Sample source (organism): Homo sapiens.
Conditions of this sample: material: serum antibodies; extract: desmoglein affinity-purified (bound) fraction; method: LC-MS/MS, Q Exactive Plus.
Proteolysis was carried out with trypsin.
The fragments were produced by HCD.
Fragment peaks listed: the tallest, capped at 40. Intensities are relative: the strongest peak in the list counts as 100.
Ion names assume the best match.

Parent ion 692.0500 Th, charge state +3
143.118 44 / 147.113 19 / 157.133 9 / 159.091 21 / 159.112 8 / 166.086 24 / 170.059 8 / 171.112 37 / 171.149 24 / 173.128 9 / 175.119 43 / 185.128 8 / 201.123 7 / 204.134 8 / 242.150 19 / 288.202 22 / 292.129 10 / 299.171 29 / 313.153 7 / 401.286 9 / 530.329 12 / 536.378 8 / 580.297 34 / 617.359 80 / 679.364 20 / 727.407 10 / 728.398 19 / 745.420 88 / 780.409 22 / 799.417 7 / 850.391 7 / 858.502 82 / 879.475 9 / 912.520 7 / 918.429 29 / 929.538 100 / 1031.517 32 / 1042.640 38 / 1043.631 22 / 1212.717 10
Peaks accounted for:
175.12 y1+ +R
288.20 y2+ +L
401.29 y3+ +L
530.33 y4+ +E
617.36 y5+ +S
745.42 y6+ +Q
858.50 y7+ +L
929.54 y8+ +A
171.11 b2+ +GL
299.17 b3+ +Q
918.43 b9+
1031.52 b10+ +L
727.41 y6-H2O+
728.40 y6-NH3+
912.52 y8-NH3+
879.48 y16-NH3++
143.12 a2+
157.13 internal LA-CO
185.13 internal LA
242.15 internal LQ
292.13 internal QY
Ranking:
1. GLQYAAQEGLLALQSELLR picked at isotope +1, 0.90
Modifications: none | Monoisotopic mass: 2072.1266 Da | Protein: Lipopolysaccharide-binding protein (LBP, P18428) | Protein positions: 38-56 | Taxon: Homo sapiens | Measured neutral mass: 2073.128 Da (M+1 peak)